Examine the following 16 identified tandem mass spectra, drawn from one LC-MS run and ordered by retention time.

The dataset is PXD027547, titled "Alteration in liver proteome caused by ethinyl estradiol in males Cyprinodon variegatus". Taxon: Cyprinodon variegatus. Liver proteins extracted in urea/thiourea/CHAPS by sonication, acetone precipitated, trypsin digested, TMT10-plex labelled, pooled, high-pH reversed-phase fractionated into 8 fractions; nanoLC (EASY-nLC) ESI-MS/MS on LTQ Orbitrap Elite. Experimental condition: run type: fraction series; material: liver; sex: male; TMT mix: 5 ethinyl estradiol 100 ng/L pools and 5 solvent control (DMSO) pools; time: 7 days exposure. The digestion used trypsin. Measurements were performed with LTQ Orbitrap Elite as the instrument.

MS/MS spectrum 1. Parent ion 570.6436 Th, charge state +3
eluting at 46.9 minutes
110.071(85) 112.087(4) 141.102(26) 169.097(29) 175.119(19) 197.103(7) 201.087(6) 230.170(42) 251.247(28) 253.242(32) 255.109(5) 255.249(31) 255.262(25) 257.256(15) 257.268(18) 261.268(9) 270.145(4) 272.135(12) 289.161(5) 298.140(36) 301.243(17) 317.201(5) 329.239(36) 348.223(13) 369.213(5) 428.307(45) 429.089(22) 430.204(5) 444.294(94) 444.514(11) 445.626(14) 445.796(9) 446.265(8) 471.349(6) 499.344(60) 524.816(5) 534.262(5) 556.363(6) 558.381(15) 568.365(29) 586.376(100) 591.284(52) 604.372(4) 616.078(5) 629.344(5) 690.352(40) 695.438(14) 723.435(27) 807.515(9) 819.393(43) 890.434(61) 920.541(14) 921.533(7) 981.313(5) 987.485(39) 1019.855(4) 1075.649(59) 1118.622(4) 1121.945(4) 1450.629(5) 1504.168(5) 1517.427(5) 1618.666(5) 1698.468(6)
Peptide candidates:
* [TMT6plex]-VVASHPAEVGSSANR | 0.99
Precursor mass error: +1.8 ppm | Bond coverage: 12 of 14 | Protein's organism: Cyprinodon variegatus | Residues whose order the peaks leave open: S11-A13
Ions assigned: imm(H) (110.07); imm(R-NH3) (112.09); internal PA-CO (141.10); internal PA (169.10); y1+ (175.12); internal AE (201.09); tag ion (230.17); y2-NH3+ (272.14); y2+ (289.16); internal PAE (298.14); a1+ (301.24); b1+ (329.24); b2+ (428.31); y4-NH3+ (430.20); b7++ (446.27); a3+ (471.35); b3+ (499.34); y5+ (534.26); a4+ (558.38); b4-H2O+ (568.37); b4+ (586.38); y6+ (591.28); y7+ (690.35); a5+ (695.44); b5+ (723.44); y8+ (819.39); y9+ (890.43); y10+ (987.49)

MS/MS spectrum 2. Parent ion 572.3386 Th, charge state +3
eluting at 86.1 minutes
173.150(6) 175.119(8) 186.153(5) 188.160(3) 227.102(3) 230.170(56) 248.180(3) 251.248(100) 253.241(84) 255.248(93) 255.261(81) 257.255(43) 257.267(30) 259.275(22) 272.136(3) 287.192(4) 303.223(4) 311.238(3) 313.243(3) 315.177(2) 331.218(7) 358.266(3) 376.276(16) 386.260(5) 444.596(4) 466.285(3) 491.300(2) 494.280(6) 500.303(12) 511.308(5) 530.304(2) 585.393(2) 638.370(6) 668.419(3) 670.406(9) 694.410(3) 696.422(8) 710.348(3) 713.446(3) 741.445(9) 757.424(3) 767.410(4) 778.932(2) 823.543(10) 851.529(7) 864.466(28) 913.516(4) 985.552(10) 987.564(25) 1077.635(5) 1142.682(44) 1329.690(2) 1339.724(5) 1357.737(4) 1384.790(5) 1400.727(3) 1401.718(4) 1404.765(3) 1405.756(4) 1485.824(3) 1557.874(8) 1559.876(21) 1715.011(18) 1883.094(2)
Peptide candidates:
* [TMT6plex]-TYK[TMT6plex]PEFDK[TMT6plex] | 0.90
Precursor mass error: +1.7 ppm | Bond coverage: 7 of 7 | Protein's organism: Cyprinodon variegatus | Residues whose order the peaks leave open: none
Ions assigned: tag ion (230.17); a1+ (303.22); b1+ (331.22); y1-H2O+ (358.27); y1+ (376.28); a2+ (466.29); y2+ (491.30); b2+ (494.28); y3+ (638.37); y4+ (767.41); a3+ (823.54); b3+ (851.53); y5+ (864.47); b5+ (1077.64); b7+ (1339.72); y7+ (1384.79)

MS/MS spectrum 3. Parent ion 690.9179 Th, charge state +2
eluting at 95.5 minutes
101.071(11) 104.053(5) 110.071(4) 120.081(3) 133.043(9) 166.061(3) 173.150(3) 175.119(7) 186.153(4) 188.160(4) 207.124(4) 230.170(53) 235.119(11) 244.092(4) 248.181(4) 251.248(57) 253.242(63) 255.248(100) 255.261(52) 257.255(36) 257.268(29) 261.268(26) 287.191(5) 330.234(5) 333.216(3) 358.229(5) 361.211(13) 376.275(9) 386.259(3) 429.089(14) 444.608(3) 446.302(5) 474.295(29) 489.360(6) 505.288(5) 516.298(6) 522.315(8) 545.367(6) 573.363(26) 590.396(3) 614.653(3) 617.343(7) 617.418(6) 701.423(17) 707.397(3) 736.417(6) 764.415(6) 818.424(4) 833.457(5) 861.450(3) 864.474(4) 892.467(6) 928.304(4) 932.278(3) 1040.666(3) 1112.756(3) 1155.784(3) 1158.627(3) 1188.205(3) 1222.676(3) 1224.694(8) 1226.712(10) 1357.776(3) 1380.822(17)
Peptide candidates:
* [TMT6plex]-GATGTFQLK[TMT6plex] | 0.90
Precursor mass error: +2.5 ppm | Bond coverage: 7 of 8 | Residues whose order the peaks leave open: T3-G4
Ions assigned: imm(Q) (101.07); imm(F) (120.08); tag ion (230.17); b1+ (287.19); a2+ (330.23); b2+ (358.23); y1+ (376.28); y2+ (489.36); b4+ (516.30); b5+ (617.34); y3+ (617.42); a6+ (736.42); b6+ (764.42); a7+ (864.47); b7+ (892.47); parent+ (1380.82)

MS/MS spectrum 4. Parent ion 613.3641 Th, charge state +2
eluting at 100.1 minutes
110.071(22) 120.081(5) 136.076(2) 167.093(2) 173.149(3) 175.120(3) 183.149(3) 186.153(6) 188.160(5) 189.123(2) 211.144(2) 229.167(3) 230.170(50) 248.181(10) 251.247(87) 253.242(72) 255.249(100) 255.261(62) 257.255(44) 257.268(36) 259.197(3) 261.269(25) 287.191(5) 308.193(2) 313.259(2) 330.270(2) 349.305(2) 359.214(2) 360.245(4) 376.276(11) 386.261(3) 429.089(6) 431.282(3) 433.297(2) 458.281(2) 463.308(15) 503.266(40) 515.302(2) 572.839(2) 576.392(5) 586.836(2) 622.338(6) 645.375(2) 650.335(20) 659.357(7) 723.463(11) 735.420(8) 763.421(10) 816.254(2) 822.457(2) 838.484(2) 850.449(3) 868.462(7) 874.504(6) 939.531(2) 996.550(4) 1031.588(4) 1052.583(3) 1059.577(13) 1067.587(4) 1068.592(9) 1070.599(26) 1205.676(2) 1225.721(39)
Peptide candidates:
* [TMT6plex]-GTDFLSK[TMT6plex] | 0.99
Precursor mass error: +1.4 ppm | Bond coverage: 6 of 6 | Protein's organism: Cyprinodon variegatus | Residues whose order the peaks leave open: none
Ions assigned: imm(F) (120.08); tag ion (230.17); a1+ (259.20); b1+ (287.19); a2+ (360.25); y1+ (376.28); y2+ (463.31); b3+ (503.27); y3+ (576.39); a4+ (622.34); b4+ (650.34); y4+ (723.46); a5+ (735.42); b5+ (763.42); a6+ (822.46); y5+ (838.48); b6+ (850.45); y6+ (939.53); parent+ (1225.72)

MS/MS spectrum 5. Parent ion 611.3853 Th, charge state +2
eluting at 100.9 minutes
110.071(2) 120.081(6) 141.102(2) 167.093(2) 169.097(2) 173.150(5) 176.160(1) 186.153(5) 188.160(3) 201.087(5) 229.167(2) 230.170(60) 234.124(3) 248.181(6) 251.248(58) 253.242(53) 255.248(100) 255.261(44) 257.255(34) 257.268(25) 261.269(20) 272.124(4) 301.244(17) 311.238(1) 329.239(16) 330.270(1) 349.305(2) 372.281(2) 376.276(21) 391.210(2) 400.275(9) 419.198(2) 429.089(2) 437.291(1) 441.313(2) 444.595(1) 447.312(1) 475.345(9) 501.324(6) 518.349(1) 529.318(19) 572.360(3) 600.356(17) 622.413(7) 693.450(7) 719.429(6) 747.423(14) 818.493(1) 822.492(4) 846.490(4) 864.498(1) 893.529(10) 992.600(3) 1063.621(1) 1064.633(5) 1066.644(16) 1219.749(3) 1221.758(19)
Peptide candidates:
* [TMT6plex]-VAEAFVK[TMT6plex] | 0.99
Precursor mass error: +2.1 ppm | Bond coverage: 6 of 6 | Residues whose order the peaks leave open: none
Ions assigned: imm(F) (120.08); tag ion (230.17); internal AEA (272.12); a1+ (301.24); b1+ (329.24); a2+ (372.28); y1+ (376.28); b2+ (400.28); y2+ (475.35); a3+ (501.32); b3+ (529.32); a4+ (572.36); b4+ (600.36); y3+ (622.41); y4+ (693.45); a5+ (719.43); b5+ (747.42); a6+ (818.49); y5+ (822.49); b6+ (846.49); y6+ (893.53); parent+ (1221.76)

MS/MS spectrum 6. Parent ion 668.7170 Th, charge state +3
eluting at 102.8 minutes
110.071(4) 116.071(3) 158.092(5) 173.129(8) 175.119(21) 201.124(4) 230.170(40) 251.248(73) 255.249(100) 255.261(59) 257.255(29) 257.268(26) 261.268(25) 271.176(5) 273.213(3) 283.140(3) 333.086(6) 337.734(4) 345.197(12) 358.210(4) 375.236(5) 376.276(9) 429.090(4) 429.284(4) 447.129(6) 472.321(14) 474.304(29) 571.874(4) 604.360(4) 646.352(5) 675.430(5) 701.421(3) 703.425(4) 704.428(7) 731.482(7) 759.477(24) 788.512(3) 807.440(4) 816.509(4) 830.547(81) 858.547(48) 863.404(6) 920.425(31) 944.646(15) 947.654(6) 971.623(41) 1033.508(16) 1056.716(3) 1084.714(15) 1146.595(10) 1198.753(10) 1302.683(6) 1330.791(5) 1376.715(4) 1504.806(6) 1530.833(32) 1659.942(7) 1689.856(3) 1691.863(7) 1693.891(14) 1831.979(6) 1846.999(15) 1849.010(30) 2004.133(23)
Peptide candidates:
* [TMT6plex]-DK[TMT6plex]GVLLGGC[Carbamidomethyl]GDVSIR | 0.99
Precursor mass error: +2.6 ppm | Bond coverage: 12 of 14 | Protein's organism: Cyprinodon variegatus | Residues whose order the peaks leave open: G10-D11, S13-I14
Ions assigned: y1-NH3+ (158.09); y1+ (175.12); tag ion (230.17); y2-NH3+ (271.18); internal C[Carbamidomethyl]GD (333.09); b1+ (345.20); y3-NH3+ (358.21); y3+ (375.24); y4+ (474.30); y6+ (646.35); a3+ (731.48); b3+ (759.48); a4+ (830.55); b4+ (858.55); y8+ (863.40); y9+ (920.43); b5+ (971.62); y10+ (1033.51); a6+ (1056.72); b6+ (1084.71); y11+ (1146.60); b8+ (1198.75); y13+ (1302.68); b11+ (1530.83); y14+ (1659.94); parent+ (2004.13)

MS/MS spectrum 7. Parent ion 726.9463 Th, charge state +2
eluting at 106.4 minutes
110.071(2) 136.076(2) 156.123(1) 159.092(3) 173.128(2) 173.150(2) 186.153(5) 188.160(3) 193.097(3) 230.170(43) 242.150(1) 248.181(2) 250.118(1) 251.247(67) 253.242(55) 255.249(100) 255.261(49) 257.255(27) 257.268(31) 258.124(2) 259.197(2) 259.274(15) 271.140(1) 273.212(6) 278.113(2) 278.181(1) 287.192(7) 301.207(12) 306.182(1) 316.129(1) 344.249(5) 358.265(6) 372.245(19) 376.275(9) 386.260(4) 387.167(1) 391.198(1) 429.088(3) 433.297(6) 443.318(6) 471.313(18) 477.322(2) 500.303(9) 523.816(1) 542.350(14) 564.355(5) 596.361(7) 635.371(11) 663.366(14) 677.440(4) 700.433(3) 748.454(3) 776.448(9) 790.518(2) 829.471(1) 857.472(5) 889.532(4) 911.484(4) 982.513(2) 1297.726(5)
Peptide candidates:
* [TMT6plex]-GVNYIISTK[TMT6plex] | 0.90
Precursor mass error: +1.8 ppm | Bond coverage: 8 of 8 | Residues whose order the peaks leave open: none
Ions assigned: imm(Y) (136.08); tag ion (230.17); a1+ (259.20); b1+ (287.19); a2+ (358.27); y1+ (376.28); b2+ (386.26); y2+ (477.32); b3+ (500.30); y3+ (564.36); a4+ (635.37); b4+ (663.37); y4+ (677.44); a5+ (748.45); b5+ (776.45); y5+ (790.52); b6+ (889.53)

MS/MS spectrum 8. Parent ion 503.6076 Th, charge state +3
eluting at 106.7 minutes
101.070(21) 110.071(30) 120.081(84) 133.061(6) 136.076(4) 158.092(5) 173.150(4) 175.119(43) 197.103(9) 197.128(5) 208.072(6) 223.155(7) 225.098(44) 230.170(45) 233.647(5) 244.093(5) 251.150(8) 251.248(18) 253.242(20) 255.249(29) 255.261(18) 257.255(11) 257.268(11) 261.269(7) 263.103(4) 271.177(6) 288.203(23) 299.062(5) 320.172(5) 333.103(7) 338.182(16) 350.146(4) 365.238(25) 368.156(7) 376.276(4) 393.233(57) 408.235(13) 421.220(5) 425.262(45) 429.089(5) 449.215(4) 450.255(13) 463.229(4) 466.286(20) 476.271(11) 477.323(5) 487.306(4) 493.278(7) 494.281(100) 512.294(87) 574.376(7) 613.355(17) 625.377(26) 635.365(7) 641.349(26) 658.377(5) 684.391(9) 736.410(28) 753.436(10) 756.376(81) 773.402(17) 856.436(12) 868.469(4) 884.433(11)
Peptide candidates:
* [TMT6plex]-YTFDQLSHLR | 0.99
Precursor mass error: +1.6 ppm | Bond coverage: 9 of 9 | Residues whose order the peaks leave open: none
Ions assigned: imm(Q) (101.07); imm(H) (110.07); imm(F) (120.08); imm(Y) (136.08); y1-NH3+ (158.09); y1+ (175.12); internal SH-CO (197.10); internal HL-CO (223.16); internal SH (225.10); tag ion (230.17); internal DQ (244.09); internal HL (251.15); internal FD (263.10); y2-NH3+ (271.18); y2+ (288.20); internal LSH-H2O (320.17); internal LSH (338.18); a1+ (365.24); b1+ (393.23); y3-NH3+ (408.24); y3+ (425.26); a2+ (466.29); b2-H2O+ (476.27); b2+ (494.28); y4+ (512.29); a3+ (613.36); y5+ (625.38); b3+ (641.35); y6-NH3+ (736.41); y6+ (753.44); b4+ (756.38); a5+ (856.44); y7+ (868.47); b5+ (884.43)

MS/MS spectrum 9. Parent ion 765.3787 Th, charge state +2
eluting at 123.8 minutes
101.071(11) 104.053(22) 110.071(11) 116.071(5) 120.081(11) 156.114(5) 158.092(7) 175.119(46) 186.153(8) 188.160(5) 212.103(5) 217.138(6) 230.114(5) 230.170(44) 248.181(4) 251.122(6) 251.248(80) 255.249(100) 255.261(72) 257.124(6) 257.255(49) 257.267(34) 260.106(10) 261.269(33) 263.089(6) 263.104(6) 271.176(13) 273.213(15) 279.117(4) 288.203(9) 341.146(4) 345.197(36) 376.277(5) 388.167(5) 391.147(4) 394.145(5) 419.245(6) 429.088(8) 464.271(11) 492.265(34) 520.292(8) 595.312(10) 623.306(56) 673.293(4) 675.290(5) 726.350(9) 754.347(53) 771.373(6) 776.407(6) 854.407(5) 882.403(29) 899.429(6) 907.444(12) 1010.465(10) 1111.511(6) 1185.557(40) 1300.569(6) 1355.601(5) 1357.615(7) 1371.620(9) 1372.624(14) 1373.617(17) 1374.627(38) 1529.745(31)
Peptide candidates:
* [TMT6plex]-DFMMQQTMLR | 0.99
Precursor mass error: +1.7 ppm | Bond coverage: 9 of 9 | Protein's organism: Cyprinodon variegatus | Residues whose order the peaks leave open: none
Ions assigned: imm(Q) (101.07); imm(M) (104.05); imm(F) (120.08); y1-NH3+ (158.09); y1+ (175.12); tag ion (230.17); y2-NH3+ (271.18); y2+ (288.20); b1+ (345.20); internal MQQ (388.17); internal MMQ (391.15); y3+ (419.25); a2+ (464.27); b2+ (492.27); y4+ (520.29); a3+ (595.31); b3+ (623.31); a4+ (726.35); b4+ (754.35); y6+ (776.41); a5+ (854.41); b5+ (882.40); y7+ (907.44); b6+ (1010.47); b7+ (1111.51); y9+ (1185.56); parent+ (1529.75)

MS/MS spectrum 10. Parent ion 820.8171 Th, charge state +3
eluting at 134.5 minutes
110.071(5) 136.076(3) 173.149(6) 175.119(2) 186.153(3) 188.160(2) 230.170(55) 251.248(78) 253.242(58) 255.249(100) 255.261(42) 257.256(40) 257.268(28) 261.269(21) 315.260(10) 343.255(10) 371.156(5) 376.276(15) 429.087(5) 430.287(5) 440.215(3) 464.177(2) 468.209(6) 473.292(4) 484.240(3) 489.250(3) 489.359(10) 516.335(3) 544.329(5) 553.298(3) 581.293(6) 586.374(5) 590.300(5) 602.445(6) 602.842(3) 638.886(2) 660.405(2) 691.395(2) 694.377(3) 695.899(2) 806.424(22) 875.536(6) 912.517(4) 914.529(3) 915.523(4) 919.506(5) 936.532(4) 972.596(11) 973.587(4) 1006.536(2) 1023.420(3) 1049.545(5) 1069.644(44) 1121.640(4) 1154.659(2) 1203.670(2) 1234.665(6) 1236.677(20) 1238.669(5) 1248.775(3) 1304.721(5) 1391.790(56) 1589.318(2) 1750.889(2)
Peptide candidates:
* [TMT6plex]-LSNFDLK[TMT6plex]DPPGSEIIK[TMT6plex] | 0.99
Precursor mass error: +2.1 ppm | Bond coverage: 13 of 15 | Protein's organism: Cyprinodon variegatus | Residues whose order the peaks leave open: G11-E13
Ions assigned: tag ion (230.17); a1+ (315.26); b1+ (343.26); internal PGSE (371.16); y1+ (376.28); b2+ (430.29); internal SNFD (464.18); internal PPGSE (468.21); internal PGSEI (484.24); y2+ (489.36); a3+ (516.34); b3+ (544.33); internal PPGSEI (581.29); internal DLK[TMT6plex] (586.37); y3+ (602.45); b7++ (638.89); b4+ (691.40); b5+ (806.42); y6+ (875.54); b6+ (919.51); y7+ (972.60); y8+ (1069.64); b8+ (1391.79)

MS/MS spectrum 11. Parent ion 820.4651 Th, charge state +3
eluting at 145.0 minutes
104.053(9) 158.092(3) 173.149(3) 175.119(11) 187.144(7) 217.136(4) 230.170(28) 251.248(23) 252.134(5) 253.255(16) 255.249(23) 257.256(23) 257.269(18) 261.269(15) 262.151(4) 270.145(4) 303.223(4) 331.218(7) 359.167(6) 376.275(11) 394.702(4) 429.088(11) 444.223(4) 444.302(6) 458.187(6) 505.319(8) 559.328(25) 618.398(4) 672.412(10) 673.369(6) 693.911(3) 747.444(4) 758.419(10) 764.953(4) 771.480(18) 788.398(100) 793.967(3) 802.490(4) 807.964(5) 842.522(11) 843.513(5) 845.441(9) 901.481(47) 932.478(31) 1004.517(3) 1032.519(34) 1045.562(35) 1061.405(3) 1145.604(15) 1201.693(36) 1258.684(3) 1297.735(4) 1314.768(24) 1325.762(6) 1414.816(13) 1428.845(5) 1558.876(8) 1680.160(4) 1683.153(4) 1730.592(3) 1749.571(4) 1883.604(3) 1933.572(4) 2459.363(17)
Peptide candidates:
* [TMT6plex]-VETIVAPPGGYLTNAEIEK[TMT6plex] | 0.90
Precursor mass error: +0.4 ppm | Bond coverage: 8 of 18 | Protein's organism: Cyprinodon variegatus | Residues whose order the peaks leave open: V1-T3, P7-A15
Ions assigned: tag ion (230.17); y1+ (376.28); y2+ (505.32); b3+ (559.33); y3+ (618.40); b4+ (672.41); y4+ (747.44); b5+ (771.48); b6+ (842.52); parent+ (2459.36)

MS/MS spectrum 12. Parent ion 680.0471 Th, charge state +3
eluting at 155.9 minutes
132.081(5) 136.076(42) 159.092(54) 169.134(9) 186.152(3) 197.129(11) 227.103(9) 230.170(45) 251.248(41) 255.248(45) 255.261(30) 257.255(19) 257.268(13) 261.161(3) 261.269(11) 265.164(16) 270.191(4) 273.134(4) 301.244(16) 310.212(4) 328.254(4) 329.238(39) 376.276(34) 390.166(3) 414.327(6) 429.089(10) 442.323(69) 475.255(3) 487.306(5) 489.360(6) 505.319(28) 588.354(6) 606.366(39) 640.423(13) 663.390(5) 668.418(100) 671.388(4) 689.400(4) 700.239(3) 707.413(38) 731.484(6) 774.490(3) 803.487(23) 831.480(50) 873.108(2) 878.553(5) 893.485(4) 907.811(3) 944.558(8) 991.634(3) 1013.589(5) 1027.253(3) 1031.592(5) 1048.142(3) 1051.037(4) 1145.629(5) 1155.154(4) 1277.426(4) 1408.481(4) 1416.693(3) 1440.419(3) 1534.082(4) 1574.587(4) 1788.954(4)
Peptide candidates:
* [TMT6plex]-VLPEYLSNWTTEK[TMT6plex] | 0.99
Precursor mass error: +0.3 ppm | Bond coverage: 11 of 12 | Protein's organism: Cyprinodon variegatus | Residues whose order the peaks leave open: P3-E4
Ions assigned: imm(Y) (136.08); imm(W) (159.09); internal PE (227.10); tag ion (230.17); a1+ (301.24); b1+ (329.24); y1+ (376.28); internal PEY (390.17); a2+ (414.33); b2+ (442.32); y2-H2O+ (487.31); y2+ (505.32); y3-H2O+ (588.35); y3+ (606.37); a4+ (640.42); b4+ (668.42); y4-H2O+ (689.40); y4+ (707.41); a5+ (803.49); b5+ (831.48); y5+ (893.49); b6+ (944.56); b7-H2O+ (1013.59); b7+ (1031.59); b8+ (1145.63)

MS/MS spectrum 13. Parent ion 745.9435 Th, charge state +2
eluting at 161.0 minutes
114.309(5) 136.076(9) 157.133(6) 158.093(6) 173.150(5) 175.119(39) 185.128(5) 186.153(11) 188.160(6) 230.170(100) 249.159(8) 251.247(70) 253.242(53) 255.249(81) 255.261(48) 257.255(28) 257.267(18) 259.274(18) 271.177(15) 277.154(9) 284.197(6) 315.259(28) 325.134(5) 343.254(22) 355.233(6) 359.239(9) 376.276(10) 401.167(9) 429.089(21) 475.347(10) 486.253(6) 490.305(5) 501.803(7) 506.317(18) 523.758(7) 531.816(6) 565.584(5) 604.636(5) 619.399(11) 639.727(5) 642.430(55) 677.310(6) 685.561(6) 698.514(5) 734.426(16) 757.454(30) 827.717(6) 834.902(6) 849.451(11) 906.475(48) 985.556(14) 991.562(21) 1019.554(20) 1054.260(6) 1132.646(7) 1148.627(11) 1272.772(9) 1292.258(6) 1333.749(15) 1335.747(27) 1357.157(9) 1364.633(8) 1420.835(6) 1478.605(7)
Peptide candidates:
* [TMT6plex]-IYIDDGLLALR | 0.99
Precursor mass error: +1.2 ppm | Bond coverage: 9 of 10 | Residues whose order the peaks leave open: A9-L10
Ions assigned: imm(Y) (136.08); y1-NH3+ (158.09); y1+ (175.12); tag ion (230.17); y2-NH3+ (271.18); internal GLL (284.20); a1+ (315.26); b1+ (343.25); internal GLLA (355.23); y3+ (359.24); internal IDDG (401.17); b2+ (506.32); b3+ (619.40); y6+ (642.43); b4+ (734.43); y7+ (757.45); b5+ (849.45); b6+ (906.48); y9+ (985.56); a7+ (991.56); b7+ (1019.55); b8+ (1132.65); y10+ (1148.63)

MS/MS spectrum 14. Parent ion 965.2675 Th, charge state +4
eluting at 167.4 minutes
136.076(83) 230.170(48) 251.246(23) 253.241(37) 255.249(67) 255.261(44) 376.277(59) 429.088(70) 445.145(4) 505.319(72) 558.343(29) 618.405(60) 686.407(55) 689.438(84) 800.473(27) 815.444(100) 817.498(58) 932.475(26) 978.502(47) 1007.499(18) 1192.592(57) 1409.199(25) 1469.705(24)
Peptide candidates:
* [TMT6plex]-SQIQEYVDYNGGPGVQHIALNTSNIIQAIEK[TMT6plex] | 0.90
Precursor mass error: +1.1 ppm | Bond coverage: 11 of 30 | Residues whose order the peaks leave open: S1-I3, V7-D8, Y9-N10, G11-I26
Ions assigned: imm(Y) (136.08); tag ion (230.17); y1+ (376.28); y2+ (505.32); b3+ (558.34); y3+ (618.41); b4+ (686.41); y4+ (689.44); y5-NH3+ (800.47); b5+ (815.44); y5+ (817.50); b6+ (978.50); b8+ (1192.59); b10+ (1469.71)

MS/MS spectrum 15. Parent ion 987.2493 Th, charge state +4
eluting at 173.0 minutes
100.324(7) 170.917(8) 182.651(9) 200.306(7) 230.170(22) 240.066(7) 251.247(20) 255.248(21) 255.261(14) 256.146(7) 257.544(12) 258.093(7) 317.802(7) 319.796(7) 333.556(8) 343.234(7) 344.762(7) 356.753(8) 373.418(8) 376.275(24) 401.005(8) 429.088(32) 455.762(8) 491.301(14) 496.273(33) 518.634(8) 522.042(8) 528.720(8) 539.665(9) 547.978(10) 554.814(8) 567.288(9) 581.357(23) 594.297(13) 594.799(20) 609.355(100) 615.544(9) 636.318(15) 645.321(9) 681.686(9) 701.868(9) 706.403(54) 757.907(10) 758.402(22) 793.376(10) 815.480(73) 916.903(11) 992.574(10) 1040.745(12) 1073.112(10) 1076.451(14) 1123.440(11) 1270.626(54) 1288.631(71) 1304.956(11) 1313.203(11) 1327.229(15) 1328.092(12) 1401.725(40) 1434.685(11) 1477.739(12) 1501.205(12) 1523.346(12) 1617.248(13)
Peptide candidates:
* [TMT6plex]-EHLPPPGDDTLILMC[Carbamidomethyl]GPPPMIQFAC[Carbamidomethyl]NPNLDK[TMT6plex] | 0.90
Precursor mass error: -0.6 ppm | Bond coverage: 10 of 30 | Protein's organism: Cyprinodon variegatus | Residues whose order the peaks leave open: E1-H2, P5-D9, L13-N26, P27-L29
Ions assigned: tag ion (230.17); y1+ (376.28); y2+ (491.30); b2+ (496.27); a3+ (581.36); b9++ (594.30); b3+ (609.36); y9-H2O++ (645.32); b4+ (706.40); b12++ (757.91); y5+ (815.48); b10-H2O+ (1270.63); b10+ (1288.63); b11+ (1401.73)

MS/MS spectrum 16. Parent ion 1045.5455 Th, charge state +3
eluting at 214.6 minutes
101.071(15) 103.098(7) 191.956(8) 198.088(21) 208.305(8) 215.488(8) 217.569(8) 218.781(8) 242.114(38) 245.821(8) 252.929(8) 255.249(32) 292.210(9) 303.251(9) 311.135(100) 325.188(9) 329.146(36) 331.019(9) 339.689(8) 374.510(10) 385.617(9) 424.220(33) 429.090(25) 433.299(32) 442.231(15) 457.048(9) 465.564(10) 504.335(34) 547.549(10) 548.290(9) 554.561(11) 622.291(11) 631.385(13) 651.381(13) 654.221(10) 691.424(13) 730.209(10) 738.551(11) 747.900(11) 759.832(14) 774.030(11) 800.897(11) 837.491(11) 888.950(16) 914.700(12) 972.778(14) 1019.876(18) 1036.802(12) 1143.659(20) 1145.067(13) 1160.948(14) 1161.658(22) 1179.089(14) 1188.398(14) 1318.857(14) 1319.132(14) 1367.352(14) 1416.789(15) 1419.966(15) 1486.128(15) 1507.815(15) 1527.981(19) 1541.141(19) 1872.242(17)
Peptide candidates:
* [Acetyl]-AQSILDTASGASTGTLQVTEPLNFWAGK[TMT6plex] | 0.90
Precursor mass error: +0.4 ppm | Bond coverage: 7 of 27 | Protein's organism: Cyprinodon variegatus | Residues whose order the peaks leave open: A1-Q2, L5-E20, P21-N23, F24-W25, G27-K28
Ions assigned: imm(Q) (101.07); b2+ (242.11); b3-H2O+ (311.14); internal PLN (325.19); b3+ (329.15); b4-H2O+ (424.22); y2+ (433.30); b4+ (442.23); y3+ (504.34); y5+ (837.49); y8+ (1161.66)